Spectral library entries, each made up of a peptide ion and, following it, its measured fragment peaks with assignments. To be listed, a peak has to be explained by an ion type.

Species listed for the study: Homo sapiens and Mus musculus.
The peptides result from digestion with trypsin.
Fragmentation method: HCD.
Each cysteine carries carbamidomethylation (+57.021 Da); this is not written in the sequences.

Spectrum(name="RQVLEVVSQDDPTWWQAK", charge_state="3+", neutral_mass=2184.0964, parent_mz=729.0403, mz=[129.102, 130.086, 147.113, 159.091, 216.099, 218.150, 229.120, 346.208, 458.738, 532.285, 626.360, 697.440, 718.369, 725.428, 824.499, 916.465, 1031.495, 1146.531, 1257.571, 1269.640], y=[92, 19, 40, 21, 29, 17, 18, 29, 25, 39, 59, 17, 28, 100, 83, 76, 25, 33, 17, 27], ann=["y1-H2O", "y1-NH3", "y1", "imm(W)", "SQ internal", "y2", "EV internal", "y3", "y7++", "y4", "b5", "a6", "y5", "b6", "b7", "y7", "y8", "y9", "y10-NH3", "b11"])
Estimated probability: 99%

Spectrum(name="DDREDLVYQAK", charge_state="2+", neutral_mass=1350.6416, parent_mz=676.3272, mz=[129.102, 130.086, 136.075, 147.113, 200.139, 218.150, 286.151, 292.129, 328.198, 329.181, 346.209, 503.724, 509.273, 561.301, 608.336, 618.814, 631.229, 667.817, 721.422, 744.315, 815.388, 836.448, 843.383, 978.454, 1006.446, 1106.511, 1134.504, 1177.545, 1205.542], y=[49, 23, 56, 45, 8, 43, 7, 16, 10, 16, 9, 6, 18, 19, 6, 41, 20, 17, 8, 34, 13, 4, 100, 17, 65, 15, 50, 18, 30], ann=["y1-H2O", "y1-NH3", "imm(Y)", "y1", "y2-H2O", "y2", "RE internal", "YQ internal", "y3-H2O", "y3-NH3", "y3", "b8++", "y4", "y9++", "y5", "y10++", "b5", "parent-NH3++", "y6", "b6", "a7", "y7", "b7", "a8", "b8", "a9", "b9", "a10", "b10"])
Estimated probability: 99%

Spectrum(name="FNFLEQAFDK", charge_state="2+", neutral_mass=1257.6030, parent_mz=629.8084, mz=[120.081, 129.102, 130.087, 147.113, 200.102, 215.139, 233.164, 234.123, 240.098, 243.135, 245.092, 258.110, 261.159, 262.116, 311.134, 329.146, 371.193, 392.162, 442.230, 480.244, 590.297, 608.303, 719.337, 737.348, 850.432], y=[100, 9, 4, 9, 1, 2, 4, 11, 3, 1, 10, 3, 3, 37, 3, 3, 2, 2, 2, 8, 4, 5, 5, 18, 11], ann=["imm(F)", "y1-H2O", "y1-NH3", "y1", "QA internal", "LE-CO internal", "FL-CO internal", "a2", "EQ-H2O internal", "LE internal", "b2-NH3", "EQ internal", "FL internal", "b2", "EQA-H2O internal", "EQA internal", "LEQ internal", "b3-NH3", "LEQA internal", "y4", "y5-H2O", "y5", "y6-H2O", "y6", "y7"])
Estimated probability: 99%